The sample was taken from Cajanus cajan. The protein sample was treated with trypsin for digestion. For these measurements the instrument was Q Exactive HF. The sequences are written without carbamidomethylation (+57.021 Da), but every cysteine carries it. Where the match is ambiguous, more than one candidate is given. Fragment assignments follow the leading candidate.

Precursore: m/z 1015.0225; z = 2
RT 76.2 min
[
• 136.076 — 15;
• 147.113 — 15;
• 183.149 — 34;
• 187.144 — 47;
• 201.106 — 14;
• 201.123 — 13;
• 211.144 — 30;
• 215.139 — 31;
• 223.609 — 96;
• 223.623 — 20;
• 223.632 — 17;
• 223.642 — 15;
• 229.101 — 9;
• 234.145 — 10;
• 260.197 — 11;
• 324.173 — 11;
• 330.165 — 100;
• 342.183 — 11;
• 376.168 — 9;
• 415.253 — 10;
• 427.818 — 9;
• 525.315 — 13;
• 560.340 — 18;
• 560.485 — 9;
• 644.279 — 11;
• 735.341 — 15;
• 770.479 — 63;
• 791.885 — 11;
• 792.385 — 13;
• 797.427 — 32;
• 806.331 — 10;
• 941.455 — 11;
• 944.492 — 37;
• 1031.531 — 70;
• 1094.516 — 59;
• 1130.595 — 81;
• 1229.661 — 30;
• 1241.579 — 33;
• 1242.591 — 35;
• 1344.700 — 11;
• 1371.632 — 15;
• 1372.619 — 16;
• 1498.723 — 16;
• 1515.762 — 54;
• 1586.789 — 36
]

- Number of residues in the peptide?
  It has 19 residues.

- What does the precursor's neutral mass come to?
  Taking the proton mass 1.00728 off the m/z and then multiplying by 2 gives 2028.030 Da.

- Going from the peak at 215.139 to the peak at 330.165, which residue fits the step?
  Observed 115.026, residue mass 115.027, matched to aspartate (D).

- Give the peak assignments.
  147.11 is y_1, 187.14 is a_2, 215.14 is b_2, 330.17 is b_3, 525.32 is y_4, 797.43 is y_7, 944.49 is y_8, 1031.53 is y_9, 1130.60 is y_10, 1229.66 is y_11, 1344.70 is y_12, 1498.72 is y_14-17, 1515.76 is y_14, 1586.79 is y_15

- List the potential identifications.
  TLDLAGNDVVSFSANHLQK [confident]

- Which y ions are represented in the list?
  y1, y4, y7, y8, y9, y10, y11, y12, y14 and y15.

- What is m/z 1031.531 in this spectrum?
  The peak at m/z 1031.531 is assigned to y_9, which represents the last 9 residues (SFSANHLQK), charge 1+.

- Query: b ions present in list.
  b2 and b3.

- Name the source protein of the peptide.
  Dolichyl-diphosphooligosaccharide--protein glycosyltransferase subunit 2 (KK1_041304, A0A151R4S8), residues 471 to 489.